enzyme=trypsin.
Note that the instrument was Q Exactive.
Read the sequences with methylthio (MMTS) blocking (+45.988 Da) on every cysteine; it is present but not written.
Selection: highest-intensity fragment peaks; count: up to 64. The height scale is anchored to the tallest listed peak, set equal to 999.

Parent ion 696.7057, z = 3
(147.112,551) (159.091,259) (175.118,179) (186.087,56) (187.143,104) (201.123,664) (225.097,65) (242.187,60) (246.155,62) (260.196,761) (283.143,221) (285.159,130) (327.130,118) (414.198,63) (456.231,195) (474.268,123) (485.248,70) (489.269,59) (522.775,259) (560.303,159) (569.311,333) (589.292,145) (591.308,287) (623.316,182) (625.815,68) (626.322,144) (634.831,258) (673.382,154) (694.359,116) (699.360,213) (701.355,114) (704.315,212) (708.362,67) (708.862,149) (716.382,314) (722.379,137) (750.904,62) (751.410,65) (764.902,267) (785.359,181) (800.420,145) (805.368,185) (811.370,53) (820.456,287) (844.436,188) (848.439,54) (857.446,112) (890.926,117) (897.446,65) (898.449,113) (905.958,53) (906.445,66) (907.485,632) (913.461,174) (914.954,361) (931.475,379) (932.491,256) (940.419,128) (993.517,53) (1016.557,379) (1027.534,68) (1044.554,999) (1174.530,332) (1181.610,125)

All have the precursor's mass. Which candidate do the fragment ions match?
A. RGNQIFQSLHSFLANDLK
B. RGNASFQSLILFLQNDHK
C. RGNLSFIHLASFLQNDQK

Answer: A
Count of matched b and y ions: 23 for A, 1 for B and 2 for C.

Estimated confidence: confident
Fragment ions: 147.11: y1+, 186.09: internal-AN, 201.12: internal-SL, 225.10: internal-HS, 242.19: y2-H2O+, 260.20: y2+, 285.16: b5++, 414.20: internal-LAND, 456.23: b4+, 489.27: y4+, 522.78: b9++, 560.30: y5+, 569.31: b5+, 591.31: b10++, 625.82: b11-H2O++, 626.32: b11-NH3++, 634.83: b11++, 673.38: y6+, 699.36: b6-NH3+, 708.36: b12++, 716.38: b6+, 764.90: b13++, 800.42: b14++, 820.46: y7+, 844.44: b7+, 848.44: b15-H2O++, 857.45: b15++, 905.96: b16-H2O++, 906.45: b16-NH3++, 907.49: y8+, 913.46: b8-H2O+, 914.95: b16++, 931.48: b8+, 1016.56: a9+, 1027.53: b9-NH3+, 1044.55: b9+, 1181.61: b10+
Probably co-isolated: DIPNDVHDFIGQM[Oxidation]LPHEYYFYR/4 at m/z 697.07, with 175.12: y1+, 485.25: y3+, 811.37: y5+, 940.42: y6+, 1174.53: y8+